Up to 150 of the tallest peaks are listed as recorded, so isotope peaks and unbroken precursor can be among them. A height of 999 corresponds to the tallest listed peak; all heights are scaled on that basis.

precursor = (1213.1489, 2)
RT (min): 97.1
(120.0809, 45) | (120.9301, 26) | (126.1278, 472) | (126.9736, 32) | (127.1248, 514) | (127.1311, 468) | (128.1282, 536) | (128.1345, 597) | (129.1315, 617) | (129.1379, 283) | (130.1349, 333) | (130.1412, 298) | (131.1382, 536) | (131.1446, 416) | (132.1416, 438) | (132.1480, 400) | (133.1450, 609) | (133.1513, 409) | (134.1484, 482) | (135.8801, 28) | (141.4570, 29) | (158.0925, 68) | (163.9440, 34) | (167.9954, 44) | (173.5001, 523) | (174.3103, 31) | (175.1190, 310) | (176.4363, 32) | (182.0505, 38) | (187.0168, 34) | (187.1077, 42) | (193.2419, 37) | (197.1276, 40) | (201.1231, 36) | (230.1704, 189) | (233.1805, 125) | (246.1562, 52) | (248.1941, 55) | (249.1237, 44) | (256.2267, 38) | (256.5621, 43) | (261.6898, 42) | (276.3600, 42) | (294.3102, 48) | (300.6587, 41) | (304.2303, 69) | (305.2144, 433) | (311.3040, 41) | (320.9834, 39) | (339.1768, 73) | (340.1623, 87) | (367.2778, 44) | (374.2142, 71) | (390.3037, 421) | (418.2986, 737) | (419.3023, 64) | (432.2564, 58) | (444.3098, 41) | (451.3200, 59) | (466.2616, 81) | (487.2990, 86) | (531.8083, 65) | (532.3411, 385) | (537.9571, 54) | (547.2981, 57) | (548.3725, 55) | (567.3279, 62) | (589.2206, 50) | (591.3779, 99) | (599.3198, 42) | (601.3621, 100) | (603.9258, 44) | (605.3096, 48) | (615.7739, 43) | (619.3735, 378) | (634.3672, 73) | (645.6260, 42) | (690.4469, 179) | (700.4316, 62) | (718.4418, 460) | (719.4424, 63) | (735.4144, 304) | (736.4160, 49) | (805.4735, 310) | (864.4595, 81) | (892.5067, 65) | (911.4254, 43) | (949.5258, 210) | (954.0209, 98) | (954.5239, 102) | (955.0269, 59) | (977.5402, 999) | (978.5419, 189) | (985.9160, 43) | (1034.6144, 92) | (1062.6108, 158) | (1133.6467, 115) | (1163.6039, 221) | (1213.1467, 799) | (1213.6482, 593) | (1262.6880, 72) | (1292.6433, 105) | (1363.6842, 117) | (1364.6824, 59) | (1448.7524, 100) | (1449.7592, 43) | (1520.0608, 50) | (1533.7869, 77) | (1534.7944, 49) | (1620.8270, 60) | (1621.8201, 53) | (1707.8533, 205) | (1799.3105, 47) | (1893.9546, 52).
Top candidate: (tmtpro)-INSVSSGLAEADLETFLQAR
Assignment confidence: very strong, 99%
Mods: a TMTpro tag on the N-terminus; Formula: C99[13C]7H174N26[15N]2O36; Monoisotopic mass: 2424.2821 Da; Precursor error: +0.5 ppm; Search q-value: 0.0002; Order not fixed by the main ion series: A11-D12
Fragment annotation: 120.0809 -> F immonium, 126.1278 -> reporter ion, 127.1248 -> reporter ion, 127.1311 -> reporter ion, 128.1282 -> reporter ion, 128.1345 -> reporter ion, 129.1315 -> reporter ion, 129.1379 -> reporter ion, 130.1349 -> reporter ion, 130.1412 -> reporter ion, 131.1382 -> reporter ion, 131.1446 -> reporter ion, 132.1416 -> reporter ion, 132.1480 -> reporter ion, 133.1450 -> reporter ion, 133.1513 -> reporter ion, 134.1484 -> reporter ion, 158.0925 -> y1-NH3, 175.1190 -> y1, 187.1077 -> int. SV, 246.1562 -> y2, 249.1237 -> int. TF, 305.2144 -> intact tag, 374.2142 -> y3, 390.3037 -> a1, 418.2986 -> b1, 419.3023 -> b1 iso1, 487.2990 -> y4, 532.3411 -> b2, 591.3779 -> a3, 601.3621 -> b3-H2O, 619.3735 -> b3, 634.3672 -> y5, 690.4469 -> a4, 700.4316 -> b4-H2O, 718.4418 -> b4, 719.4424 -> b4 iso1, 735.4144 -> y6, 736.4160 -> y6 iso1, 805.4735 -> b5, 864.4595 -> y7, 892.5067 -> b6, 949.5258 -> b7, 977.5402 -> y8, 978.5419 -> y8 iso1, 1034.6144 -> a8, 1062.6108 -> b8, 1133.6467 -> b9, 1163.6039 -> y10, 1213.1467 -> precursor++, 1213.6482 -> precursor++ iso1, 1262.6880 -> b10, 1292.6433 -> y11, 1363.6842 -> y12, 1364.6824 -> y12 iso1, 1448.7524 -> b12, 1449.7592 -> b12 iso1, 1533.7869 -> y14, 1534.7944 -> y14 iso1, 1620.8270 -> y15, 1621.8201 -> y15 iso1, 1707.8533 -> y16, 1893.9546 -> y18

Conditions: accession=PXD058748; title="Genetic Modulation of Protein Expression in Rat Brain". The analysed material came from Rattus norvegicus. Recorded for this sample: material: whole brain. Enzyme used for proteolysis: trypsin. How were the spectra acquired? On Orbitrap Fusion, using HCD.